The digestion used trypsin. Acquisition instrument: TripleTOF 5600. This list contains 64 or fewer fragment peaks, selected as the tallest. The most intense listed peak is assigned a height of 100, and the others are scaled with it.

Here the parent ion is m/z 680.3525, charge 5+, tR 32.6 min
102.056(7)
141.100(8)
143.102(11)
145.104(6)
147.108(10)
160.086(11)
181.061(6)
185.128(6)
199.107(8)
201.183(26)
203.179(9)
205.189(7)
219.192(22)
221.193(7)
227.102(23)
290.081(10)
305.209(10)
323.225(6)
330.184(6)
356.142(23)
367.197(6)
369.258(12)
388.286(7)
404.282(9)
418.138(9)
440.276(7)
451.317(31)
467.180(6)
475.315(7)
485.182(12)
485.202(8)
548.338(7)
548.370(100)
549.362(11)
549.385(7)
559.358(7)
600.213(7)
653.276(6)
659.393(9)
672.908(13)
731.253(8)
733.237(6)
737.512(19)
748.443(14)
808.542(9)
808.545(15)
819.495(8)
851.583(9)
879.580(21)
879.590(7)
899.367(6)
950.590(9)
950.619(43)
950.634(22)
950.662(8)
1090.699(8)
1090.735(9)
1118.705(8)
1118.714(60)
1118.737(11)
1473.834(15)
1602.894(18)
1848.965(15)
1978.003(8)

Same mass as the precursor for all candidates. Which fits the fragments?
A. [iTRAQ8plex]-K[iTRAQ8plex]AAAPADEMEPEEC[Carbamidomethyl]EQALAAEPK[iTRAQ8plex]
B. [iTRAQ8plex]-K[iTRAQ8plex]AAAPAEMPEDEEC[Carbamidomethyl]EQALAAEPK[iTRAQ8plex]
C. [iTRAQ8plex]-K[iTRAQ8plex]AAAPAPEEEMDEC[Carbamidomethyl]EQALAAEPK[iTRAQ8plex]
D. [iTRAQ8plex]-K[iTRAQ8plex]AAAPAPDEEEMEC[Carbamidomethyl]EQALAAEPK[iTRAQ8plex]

C.

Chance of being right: 0.99
Annotation:
451.32: y1+
548.37: y2+
748.44: y4+
819.50: y5+
737.51: b1+
369.26: b1++
808.55: b2+
879.59: b3+
950.62: b4+
1118.71: b6+
672.91: b8++
1473.83: b9+
1602.89: b10+
1848.97: b12+
1978.00: b13+
659.39: y3-H2O+
851.58: a3+
185.13: AL internal
199.11: PE-CO internal
227.10: PE internal
290.08: EC[Carbamidomethyl] internal
356.14: PEE internal
418.14: C[Carbamidomethyl]EQ internal
653.28: PAPEEE internal
731.25: PEEEMD internal
102.06: imm(E)